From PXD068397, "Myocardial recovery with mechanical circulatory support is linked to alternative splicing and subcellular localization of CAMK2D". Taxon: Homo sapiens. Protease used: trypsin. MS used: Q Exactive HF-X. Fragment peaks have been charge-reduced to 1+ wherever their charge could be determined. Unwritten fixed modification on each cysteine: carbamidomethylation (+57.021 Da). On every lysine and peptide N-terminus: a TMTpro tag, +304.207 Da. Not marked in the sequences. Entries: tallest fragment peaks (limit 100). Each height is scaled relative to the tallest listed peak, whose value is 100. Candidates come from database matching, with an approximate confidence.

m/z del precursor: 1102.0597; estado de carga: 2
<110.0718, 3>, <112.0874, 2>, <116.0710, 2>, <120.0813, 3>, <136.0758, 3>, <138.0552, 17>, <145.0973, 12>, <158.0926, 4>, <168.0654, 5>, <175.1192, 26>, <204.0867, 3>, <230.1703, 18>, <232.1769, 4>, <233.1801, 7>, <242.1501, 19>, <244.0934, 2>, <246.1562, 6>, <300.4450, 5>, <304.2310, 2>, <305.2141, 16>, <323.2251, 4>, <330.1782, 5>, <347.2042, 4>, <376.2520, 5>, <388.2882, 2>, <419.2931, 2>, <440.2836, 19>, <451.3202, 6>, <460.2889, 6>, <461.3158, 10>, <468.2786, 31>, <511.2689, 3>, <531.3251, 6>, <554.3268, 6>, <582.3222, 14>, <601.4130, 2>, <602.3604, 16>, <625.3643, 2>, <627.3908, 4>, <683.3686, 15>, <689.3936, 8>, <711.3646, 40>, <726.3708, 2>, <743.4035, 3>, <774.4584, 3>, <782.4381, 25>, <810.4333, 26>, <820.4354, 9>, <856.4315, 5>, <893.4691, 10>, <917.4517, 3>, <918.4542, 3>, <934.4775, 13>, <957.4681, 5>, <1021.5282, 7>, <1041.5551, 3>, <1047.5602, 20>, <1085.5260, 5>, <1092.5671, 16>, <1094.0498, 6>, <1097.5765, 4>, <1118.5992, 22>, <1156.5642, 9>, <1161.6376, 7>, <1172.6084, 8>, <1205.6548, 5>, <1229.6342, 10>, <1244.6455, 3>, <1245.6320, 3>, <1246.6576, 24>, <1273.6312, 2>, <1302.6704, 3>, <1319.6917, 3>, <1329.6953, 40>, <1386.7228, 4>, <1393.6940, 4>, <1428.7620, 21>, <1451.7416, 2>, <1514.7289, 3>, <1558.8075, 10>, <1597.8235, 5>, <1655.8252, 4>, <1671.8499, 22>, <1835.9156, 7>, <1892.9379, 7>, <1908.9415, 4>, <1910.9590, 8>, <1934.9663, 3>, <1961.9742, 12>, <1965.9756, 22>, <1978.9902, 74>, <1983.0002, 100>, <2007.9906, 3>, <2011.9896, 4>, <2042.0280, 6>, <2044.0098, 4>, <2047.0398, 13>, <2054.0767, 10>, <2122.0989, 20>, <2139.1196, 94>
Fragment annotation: y13-CH4SO 1329.6953 | b3 711.3646 | b1 468.2786 | b4 810.4333 | y1 175.1192 | a4 782.4381 | y12 1246.6576 | y11 1118.5992 | y16-CH4SO 1671.8499 | y14-CH4SO 1428.7620 | y10 1047.5602 | a1 440.2836 | b7-CH4SO 1092.5671 | y6 602.3604 | intact tag 305.2141 | a3 683.3686 | b2 582.3222 | y9 934.4775 | b5-CH4SO 893.4691 | y12-NH3 1229.6342 | y8 820.4354 | b7 1156.5642 | y7 689.3936 | b6-CH4SO 1021.5282 | y5 531.3251 | a2 554.3268 | y4 460.2889 | y2 246.1562 | y3-NH3 330.1782 | b6 1085.5260 | b8-CH4SO 1205.6548 | b5 957.4681 | y1-NH3 158.0926 | b16-NH3 2011.9896 | y3 347.2042 | y13 1393.6940 | b9-CH4SO 1319.6917 | b10 1514.7289 | imm. Y 136.0758 | y9-NH3 917.4517 | imm. R-NH3 112.0874
Ranked matches: {"YNEVM(ox)QALNMSAALTAR": "99%"}
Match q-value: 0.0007 | Taxon: Homo sapiens | Observed mass: 2202.105 Da | Stretches of unproven order: none